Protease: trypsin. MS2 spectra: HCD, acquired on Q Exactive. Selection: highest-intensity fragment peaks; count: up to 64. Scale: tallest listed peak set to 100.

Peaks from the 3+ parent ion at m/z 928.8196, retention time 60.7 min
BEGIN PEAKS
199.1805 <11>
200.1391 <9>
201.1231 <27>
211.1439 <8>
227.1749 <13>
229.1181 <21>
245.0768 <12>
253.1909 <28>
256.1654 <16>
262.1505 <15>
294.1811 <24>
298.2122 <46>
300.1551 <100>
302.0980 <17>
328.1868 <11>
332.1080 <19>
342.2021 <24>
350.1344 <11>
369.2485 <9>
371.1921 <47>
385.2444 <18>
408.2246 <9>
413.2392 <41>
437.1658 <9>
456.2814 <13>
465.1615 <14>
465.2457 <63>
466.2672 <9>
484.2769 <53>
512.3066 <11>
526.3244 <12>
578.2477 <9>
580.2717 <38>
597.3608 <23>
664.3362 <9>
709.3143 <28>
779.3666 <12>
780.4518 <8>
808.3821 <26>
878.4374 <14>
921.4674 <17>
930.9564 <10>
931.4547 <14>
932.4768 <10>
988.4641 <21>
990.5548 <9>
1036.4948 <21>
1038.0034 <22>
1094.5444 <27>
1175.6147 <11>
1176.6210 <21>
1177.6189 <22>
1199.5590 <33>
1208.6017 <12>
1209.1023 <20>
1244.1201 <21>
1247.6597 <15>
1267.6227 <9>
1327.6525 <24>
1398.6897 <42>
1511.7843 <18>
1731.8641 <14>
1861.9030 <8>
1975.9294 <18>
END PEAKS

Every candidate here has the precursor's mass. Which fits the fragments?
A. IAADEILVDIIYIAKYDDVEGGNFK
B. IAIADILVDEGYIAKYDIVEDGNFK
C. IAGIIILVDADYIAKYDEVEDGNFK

B

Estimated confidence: 0.98
Identified fragments: 199.1805 (int. IL-CO), 200.1391 (int. AK), 201.1231 (int. DI-CO), 227.1749 (int. IL), 229.1181 (int. DI), 245.0768 (int. DE), 256.1654 (int. AIA), 294.1811 (y2), 298.2122 (b3), 300.1551 (int. IAD), 302.0980 (int. DEG), 328.1868 (int. LVD), 342.2021 (int. DIL), 350.1344 (int. EGY), 369.2485 (b4), 371.1921 (int. AIAD), 408.2246 (y3), 413.2392 (int. IADI), 456.2814 (a5), 465.1615 (int. DEGY), 465.2457 (y4), 466.2672 (b5-H2O), 484.2769 (b5), 580.2717 (y5), 597.3608 (b6), 664.3362 (y11++), 709.3143 (y6), 808.3821 (y7), 921.4674 (y8), 930.9564 (y16++), 931.4547 (y16++ M+1), 988.4641 (y17++), 1036.4948 (y9), 1038.0034 (y18++), 1094.5444 (y19++), 1199.5590 (y10), 1208.6017 (y21++), 1209.1023 (y21++ M+1), 1244.1201 (y22++), 1327.6525 (y11), 1398.6897 (y12), 1511.7843 (y13), 1731.8641 (y15), 1975.9294 (y17)